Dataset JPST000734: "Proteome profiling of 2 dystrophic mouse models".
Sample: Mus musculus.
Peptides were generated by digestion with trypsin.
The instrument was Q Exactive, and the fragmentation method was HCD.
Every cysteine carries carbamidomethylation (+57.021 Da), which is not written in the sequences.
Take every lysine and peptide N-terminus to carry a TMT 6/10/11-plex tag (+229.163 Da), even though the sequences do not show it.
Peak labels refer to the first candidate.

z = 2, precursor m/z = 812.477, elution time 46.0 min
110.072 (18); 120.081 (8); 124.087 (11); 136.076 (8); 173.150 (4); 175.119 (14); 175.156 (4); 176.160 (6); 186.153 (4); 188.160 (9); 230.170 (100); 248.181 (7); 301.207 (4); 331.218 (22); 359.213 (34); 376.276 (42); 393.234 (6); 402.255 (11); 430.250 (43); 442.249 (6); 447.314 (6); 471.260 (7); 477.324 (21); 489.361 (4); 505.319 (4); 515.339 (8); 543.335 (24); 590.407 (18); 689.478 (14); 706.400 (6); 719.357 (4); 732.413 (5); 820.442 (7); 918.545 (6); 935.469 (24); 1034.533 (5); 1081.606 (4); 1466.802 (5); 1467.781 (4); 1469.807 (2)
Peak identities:
376.276: y1
477.324: y2
590.407: y3
689.478: y4
918.545: y6
1081.606: y7
359.213: b1
430.250: b2
543.335: b3
706.400: b4
820.442: b5
935.469: b6
1034.533: b7
331.218: a1
402.255: a2
515.339: a3
136.076: immonium Y
230.170: intact tag
First choice: EAIYNDVLTK 0.99
Calculated monoisotopic mass: 1622.9285 Da; Intensity explained: 73%; Cleavages seen: 9 of 9; Protein: Transcriptional regulator ATRX (Atrx, Q61687); Organism: Mus musculus; Neutral mass: 1622.939 Da; Stretches of unproven order: none